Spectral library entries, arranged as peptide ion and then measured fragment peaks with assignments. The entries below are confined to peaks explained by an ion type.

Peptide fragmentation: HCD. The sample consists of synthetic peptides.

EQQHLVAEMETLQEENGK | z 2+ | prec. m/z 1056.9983
318.177 / 40 y3
447.219 / 29 y4
523.231 / 44 b4
576.264 / 38 y5
608.318 / 17 a5
636.310 / 117 b5
704.323 / 44 y6
717.366 / 22 b6-H2O
735.378 / 125 b6
806.418 / 39 b7
817.409 / 23 y7
864.421 / 41 y15++
918.445 / 43 y8
919.935 / 15 y16-NH3++
928.453 / 41 y16++
935.457 / 40 b8
992.474 / 18 y17++
1030.470 / 14 y9-NH3
1047.495 / 45 y9
1047.990 / 999 precursor-H2O++
1066.488 / 23 b9
1178.523 / 45 y10
1195.539 / 22 b10
1307.583 / 50 y11
1378.615 / 136 y12
1391.661 / 18 b12-H2O
1409.677 / 21 b12
1477.679 / 88 y13
1537.736 / 15 b13
1590.780 / 34 y14
1795.845 / 16 b15
Certainty: almost certain, 99%

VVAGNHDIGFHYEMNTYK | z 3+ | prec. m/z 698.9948
110.071 / 35 Imm-H
129.103 / 31 y1-H2O
136.076 / 42 Imm-Y
147.113 / 51 y1
171.149 / 369 a2
199.144 / 262 b2
270.181 / 36 b3
310.176 / 28 y2
543.239 / 101 y8++
574.286 / 128 b11++
609.271 / 78 y15+++
632.949 / 655 y16+++
645.285 / 33 y10++
655.814 / 33 b12++
656.310 / 56 y5
665.972 / 255 y17+++
692.992 / 119 precursor-H2O+++
693.326 / 313 b7
701.826 / 219 y11++
720.338 / 36 b13++
759.338 / 42 y12++
785.347 / 68 y6
827.869 / 89 y13++
842.880 / 25 b15++
884.398 / 47 b16-H2O++
884.896 / 77 y14++
893.404 / 51 b16++
904.888 / 23 y15-NH3++
913.400 / 175 y15++
939.916 / 25 y16-H2O++
940.410 / 102 y16-NH3++
948.414 / 132 y7
948.920 / 999 y16++
998.456 / 67 y17++
1010.506 / 56 b10
1085.470 / 24 y8
Certainty: almost certain, 99%

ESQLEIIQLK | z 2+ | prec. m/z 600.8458
101.071 / 50 Imm-Q
147.113 / 187 y1
199.071 / 41 b2-H2O
217.082 / 58 b2
243.134 / 59 int LE
260.197 / 214 y2
327.130 / 601 b3-H2O
345.141 / 182 b3
370.245 / 33 y3-H2O
371.234 / 31 y3-NH3
388.256 / 442 y3
430.233 / 30 a4
440.214 / 421 b4-H2O
458.224 / 143 b4
483.804 / 145 y8-H2O++
492.809 / 282 y8++
501.340 / 723 y4
536.325 / 83 y9++
569.257 / 511 b5-H2O
587.268 / 132 b5
591.842 / 349 precursor-H2O++
614.424 / 850 y5
682.340 / 311 b6-H2O
700.351 / 116 b6
725.457 / 31 y6-H2O
743.467 / 999 y6
795.425 / 143 b7-H2O
813.437 / 66 b7
856.551 / 565 y7
941.498 / 44 b8
984.608 / 90 y8
1036.568 / 54 b9-H2O
1054.585 / 43 b9
Certainty: almost certain, 99%

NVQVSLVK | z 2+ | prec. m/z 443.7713
129.102 / 20 y1-H2O
130.086 / 16 y1-NH3
147.113 / 58 y1
186.124 / 690 a2
214.118 / 327 b2
215.141 / 23 y4-NH3++
228.135 / 27 int VQ
246.182 / 25 y2
328.209 / 19 y6-H2O++
337.216 / 27 y6++
342.176 / 74 b3
386.751 / 89 y7++
434.765 / 26 precursor-H2O++
435.259 / 80 precursor-NH3++
446.298 / 98 y4
655.417 / 41 y6-H2O
656.399 / 125 y6-NH3
673.424 / 999 y6
772.502 / 26 y7
Certainty: almost certain, 99%